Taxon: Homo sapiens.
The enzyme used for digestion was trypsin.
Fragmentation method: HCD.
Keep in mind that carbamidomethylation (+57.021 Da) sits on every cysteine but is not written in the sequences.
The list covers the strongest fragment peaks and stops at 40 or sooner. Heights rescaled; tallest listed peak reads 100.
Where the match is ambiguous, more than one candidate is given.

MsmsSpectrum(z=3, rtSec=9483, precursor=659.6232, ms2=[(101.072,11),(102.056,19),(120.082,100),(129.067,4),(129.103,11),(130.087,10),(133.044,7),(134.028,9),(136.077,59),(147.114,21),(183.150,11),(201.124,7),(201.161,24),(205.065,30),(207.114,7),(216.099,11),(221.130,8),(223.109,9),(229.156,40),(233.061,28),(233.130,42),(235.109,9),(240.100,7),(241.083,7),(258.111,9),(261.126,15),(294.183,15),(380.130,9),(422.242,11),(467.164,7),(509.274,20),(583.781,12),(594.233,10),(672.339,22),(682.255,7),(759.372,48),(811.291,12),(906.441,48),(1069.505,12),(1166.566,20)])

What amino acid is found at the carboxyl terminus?
K, that is, lysine.

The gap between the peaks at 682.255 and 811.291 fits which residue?
A difference of 129.036 is observed; it matches glutamate (E), residue mass 129.043.

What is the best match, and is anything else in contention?
CAFSSQ(+0.98)EPYFSYSGAFK (99%)

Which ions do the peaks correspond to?
147.114 = y1 +K, 294.183 = y2 +F, 422.242 = y4 +GA, 509.274 = y5 +S, 672.339 = y6 +Y, 759.372 = y7 +S, 906.441 = y8 +F, 1069.505 = y9 +Y, 1166.566 = y10 +P, 583.781 = y10(2+), 682.255 = b6, 811.291 = b7 +E, 129.103 = y1-18, 130.087 = y1-17, 133.044 = a1, 101.072 = int(GA-28), 129.067 = int(GA), 207.114 = int(FS-28), 216.099 = int(SGA), 233.130 = int(PY-28), 235.109 = int(FS), 261.126 = int(PY), 102.056 = E immonium, 120.082 = F immonium, 136.077 = Y immonium

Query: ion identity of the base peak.
That's F immonium at m/z 120.082, in other words the immonium ion of phenylalanine.

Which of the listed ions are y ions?
y1, y2, y4, y5, y6, y7, y8, y9 and y10.

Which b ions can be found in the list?
b6 and b7.

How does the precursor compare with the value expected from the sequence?
Taking 659.6172 as the calculated m/z, the error equals +9.1 ppm.